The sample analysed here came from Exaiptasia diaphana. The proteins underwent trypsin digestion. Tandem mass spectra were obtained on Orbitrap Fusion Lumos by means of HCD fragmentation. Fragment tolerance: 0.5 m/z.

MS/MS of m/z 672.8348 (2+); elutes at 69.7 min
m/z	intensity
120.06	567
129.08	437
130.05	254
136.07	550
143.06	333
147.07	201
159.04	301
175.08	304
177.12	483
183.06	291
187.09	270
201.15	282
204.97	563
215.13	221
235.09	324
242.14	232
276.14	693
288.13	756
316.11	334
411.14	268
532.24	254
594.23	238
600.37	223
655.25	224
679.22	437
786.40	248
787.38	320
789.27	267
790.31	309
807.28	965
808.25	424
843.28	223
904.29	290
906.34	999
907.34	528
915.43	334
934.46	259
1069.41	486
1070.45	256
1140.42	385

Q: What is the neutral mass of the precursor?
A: That works out to 1343.655 Da: (m/z − 1.00728) × 2.

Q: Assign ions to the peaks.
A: y1 (175.08), y2 (288.13), y4 (532.24), y5 (679.22), y6 (807.28), y7 (906.34), y8 (1069.41), y9 (1140.42), b2 (204.97), b3 (276.14), y6-H2O (789.27), b2-H2O (187.09), a2 (177.12), a4 (411.14), F immonium (120.06), Y immonium (136.07), y6 iso1 (808.25), y7 iso1 (907.34), y8 iso1 (1070.45)

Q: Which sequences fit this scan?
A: {"GFAYVQFEDIR": 0.99}

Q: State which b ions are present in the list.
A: b2 and b3.

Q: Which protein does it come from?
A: Serine/arginine-rich splicing factor 10 (A0A913XQ36), residues 52 to 62.

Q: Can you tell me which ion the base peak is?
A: The ion observed at m/z 906.34 is y7. It represents the last 7 residues (VQFEDIR), charge 1+.

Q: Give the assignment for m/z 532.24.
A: The peak at m/z 532.24 belongs to y4, i.e. the last 4 residues (EDIR), charge 1+.